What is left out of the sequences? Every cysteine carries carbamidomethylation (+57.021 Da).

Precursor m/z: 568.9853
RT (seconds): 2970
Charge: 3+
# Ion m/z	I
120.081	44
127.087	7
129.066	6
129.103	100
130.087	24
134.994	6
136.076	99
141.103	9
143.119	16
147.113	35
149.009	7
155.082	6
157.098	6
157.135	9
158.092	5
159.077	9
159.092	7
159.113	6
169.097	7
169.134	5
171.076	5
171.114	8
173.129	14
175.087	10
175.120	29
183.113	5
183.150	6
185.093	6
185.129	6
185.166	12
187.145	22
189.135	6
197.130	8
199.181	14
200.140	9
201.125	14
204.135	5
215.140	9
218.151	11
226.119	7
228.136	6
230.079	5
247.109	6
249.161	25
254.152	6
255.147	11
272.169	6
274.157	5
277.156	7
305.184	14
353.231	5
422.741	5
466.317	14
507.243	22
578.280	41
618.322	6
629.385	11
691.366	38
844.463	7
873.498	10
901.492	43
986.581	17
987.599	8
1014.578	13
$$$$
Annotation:
* 129.103 = y1-H2O
* 130.087 = y1-NH3
* 136.076 = Imm-Y
* 143.119 = int. GI-CO
* 147.113 = y1
* 157.135 = int. IA-CO
* 159.077 = int. TG
* 169.134 = int. PV-CO
* 171.114 = int. GI
* 185.129 = int. IA
* 197.130 = int. PV
* 200.140 = y2-H2O
* 201.125 = y2-NH3
* 218.151 = y2
* 228.136 = int. GGI
* 249.161 = int. LY-CO
* 277.156 = int. LY
* 305.184 = y3
* 353.231 = b3
* 422.741 = b8^2+
* 466.317 = b4
* 507.243 = y5
* 578.280 = y6
* 629.385 = b5
* 691.366 = y7
* 844.463 = b8
* 873.498 = a9
* 901.492 = b9
* 986.581 = a10
* 1014.578 = b10
Best candidate: RPVLYTGGGIIASDSAK (confident, 99%)
Molecular formula: C75H125N21O24 | Calculated mass: 1703.9206 Da | Error: +7.9 ppm | Matched intensity: 66% | Source protein: Acetolactate synthase (ilvB, Q1PZC9) | Residues: 212-228 | Taxon: Kuenenia stuttgartiensis | Precursor neutral mass: 1703.934 Da

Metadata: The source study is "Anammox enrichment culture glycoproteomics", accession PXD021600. The study covers Candidatus Kuenenia stuttgartensis and Candidatus Brocadia sapporoensis. Conditions of this sample: material: enrichment culture biomass. Digestion of the proteins employed trypsin. Acquired on Q Exactive with HCD.